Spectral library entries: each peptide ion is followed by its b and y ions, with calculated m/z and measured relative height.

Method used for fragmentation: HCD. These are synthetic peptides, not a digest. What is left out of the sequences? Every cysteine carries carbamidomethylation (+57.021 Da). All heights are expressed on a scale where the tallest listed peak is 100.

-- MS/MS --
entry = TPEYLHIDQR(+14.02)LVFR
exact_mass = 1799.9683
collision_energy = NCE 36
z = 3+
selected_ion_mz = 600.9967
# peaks
(175.119, 12) "y1" | (199.108, 20) "b2" | (322.187, 3) "y2" | (328.150, 7) "b3" | (416.761, 100) "y6++" |
(421.256, 3) "y3" | (474.275, 6) "y7++" | (491.214, 3) "b4" | (530.817, 14) "y8++" | (534.340, 7) "y4" |
(599.346, 43) "y9++" | (655.888, 33) "y10++" | (737.420, 53) "y11++" | (801.941, 38) "y12++" | (832.515, 7) "y6" |
(850.468, 9) "y13++" | (969.468, 3) "b8"

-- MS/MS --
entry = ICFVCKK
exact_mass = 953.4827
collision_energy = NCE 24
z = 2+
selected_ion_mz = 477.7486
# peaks
(147.113, 8) "y1" | (274.122, 49) "b2" | (275.208, 4) "y2" | (341.191, 1) "y5++" | (421.207, 66) "y6++" |
(435.238, 11) "y3" | (520.259, 3) "b4" | (534.307, 16) "y4" | (680.289, 1) "b5" | (681.375, 100) "y5" |
(808.384, 2) "b6" | (841.406, 46) "y6"

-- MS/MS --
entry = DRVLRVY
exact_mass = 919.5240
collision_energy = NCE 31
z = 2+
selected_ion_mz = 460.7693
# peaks
(182.081, 16) "y1" | (272.135, 7) "b2" | (281.150, 5) "y2" | (320.698, 27) "b5++" | (370.232, 5) "b6++" |
(371.204, 5) "b3" | (403.256, 100) "y6++" | (437.251, 8) "y3" | (484.288, 9) "b4" | (550.335, 21) "y4" |
(649.403, 32) "y5"

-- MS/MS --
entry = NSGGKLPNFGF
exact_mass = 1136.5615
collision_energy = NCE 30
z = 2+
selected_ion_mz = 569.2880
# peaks
(166.086, 100) "y1" | (202.082, 70) "b2" | (223.108, 75) "y2" | (259.104, 5) "b3" | (316.125, 6) "b4" |
(327.682, 3) "b7++" | (370.176, 24) "y3" | (384.704, 4) "b8++" | (444.220, 11) "b5" | (458.238, 3) "b9++" |
(468.751, 2) "y9++" | (484.219, 3) "y4" | (486.749, 2) "b10++" | (557.304, 33) "b6" | (581.272, 80) "y5" |
(654.357, 11) "b7" | (694.356, 15) "y6" | (768.400, 37) "b8" | (822.451, 4) "y7" | (879.472, 18) "y8" |
(915.468, 15) "b9" | (936.494, 69) "y9" | (972.490, 10) "b10" | (1023.526, 14) "y10"

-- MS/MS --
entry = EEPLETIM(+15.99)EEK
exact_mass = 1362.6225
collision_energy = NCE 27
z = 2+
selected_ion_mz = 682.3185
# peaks
(147.113, 2) "y1" | (259.092, 9) "b2" | (276.155, 2) "y2" | (405.198, 2) "y3" | (552.233, 5) "y4" |
(553.276, 100) "y9++" | (665.317, 5) "y5" | (766.365, 15) "y6" | (895.408, 17) "y7" | (1008.492, 6) "y8" |
(1105.545, 14) "y9"

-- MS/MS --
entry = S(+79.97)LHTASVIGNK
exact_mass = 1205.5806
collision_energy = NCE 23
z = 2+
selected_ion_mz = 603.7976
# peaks
(147.113, 22) "y1" | (261.156, 8) "y2" | (318.177, 34) "y3" | (418.149, 22) "b3" | (431.261, 16) "y4" |
(463.756, 100) "y9++" | (520.298, 35) "y10++" | (590.233, 11) "b5" | (617.362, 21) "y6" | (688.399, 32) "y7" |
(776.334, 7) "b7" | (789.446, 77) "y8" | (889.418, 21) "b8" | (946.439, 14) "b9" | (1060.482, 9) "b10"

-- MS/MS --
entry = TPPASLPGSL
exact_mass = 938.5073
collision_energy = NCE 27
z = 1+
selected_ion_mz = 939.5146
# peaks
(199.108, 5) "b2" | (296.160, 2) "b3" | (367.198, 8) "b4" | (373.208, 31) "y4" | (454.230, 7) "b5" |
(486.292, 10) "y5" | (567.314, 100) "b6" | (573.324, 1) "y6" | (664.366, 3) "b7" | (721.388, 3) "b8" |
(741.414, 12) "y8" | (808.420, 7) "b9" | (838.467, 13) "y9"

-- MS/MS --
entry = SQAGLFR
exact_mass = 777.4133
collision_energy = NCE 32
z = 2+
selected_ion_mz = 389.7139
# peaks
(175.119, 18) "y1" | (216.098, 28) "b2" | (287.135, 2) "b3" | (322.187, 12) "y2" | (435.271, 4) "y3" |
(492.293, 35) "y4" | (563.330, 100) "y5" | (691.389, 2) "y6"

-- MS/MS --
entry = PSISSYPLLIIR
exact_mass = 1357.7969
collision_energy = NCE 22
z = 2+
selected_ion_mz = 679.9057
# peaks
(175.119, 7) "y1" | (185.092, 30) "b2" | (288.203, 8) "y2" | (298.176, 29) "b3" | (385.208, 20) "b4" |
(401.287, 10) "y3" | (472.240, 12) "b5" | (514.371, 4) "y4" | (587.863, 7) "y10++" | (631.379, 4) "y11++" |
(635.304, 26) "b6" | (724.508, 100) "y6" | (887.571, 40) "y7" | (958.524, 5) "b9" | (974.603, 39) "y8" |
(1061.635, 86) "y9" | (1071.609, 5) "b10" | (1174.719, 34) "y10" | (1184.693, 3) "b11" | (1261.751, 18) "y11"

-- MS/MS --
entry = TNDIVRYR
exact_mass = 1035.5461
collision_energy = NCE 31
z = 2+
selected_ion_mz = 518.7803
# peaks
(175.119, 26) "y1" | (216.098, 16) "b2" | (297.180, 4) "y4++" | (331.125, 31) "b3" | (338.182, 15) "y2" |
(353.722, 100) "y5++" | (411.235, 13) "y6++" | (444.209, 5) "b4" | (468.257, 14) "y7++" | (494.283, 4) "y3" |
(593.352, 9) "y4" | (699.378, 13) "b6" | (706.436, 4) "y5" | (821.463, 6) "y6" | (862.442, 10) "b7"

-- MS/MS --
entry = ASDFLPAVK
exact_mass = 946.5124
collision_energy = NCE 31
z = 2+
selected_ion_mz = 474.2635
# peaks
(147.113, 8) "y1" | (159.076, 24) "b2" | (246.181, 11) "y2" | (274.103, 11) "b3" | (317.218, 4) "y3" |
(337.715, 1) "y6++" | (414.271, 100) "y4" | (421.172, 2) "b4" | (527.355, 28) "y5" | (674.424, 32) "y6" |
(789.451, 42) "y7" | (876.483, 14) "y8"

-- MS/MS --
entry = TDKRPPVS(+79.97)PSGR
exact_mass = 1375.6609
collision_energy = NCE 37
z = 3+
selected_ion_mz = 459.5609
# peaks
(175.119, 33) "y1" | (208.616, 15) "y4++" | (217.082, 24) "b2" | (232.140, 13) "y2" | (299.669, 6) "b5++" |
(319.172, 34) "y3" | (416.225, 100) "y4" | (438.702, 5) "y8++" | (501.278, 11) "b4" | (516.753, 6) "y9++" |
(598.331, 17) "b5"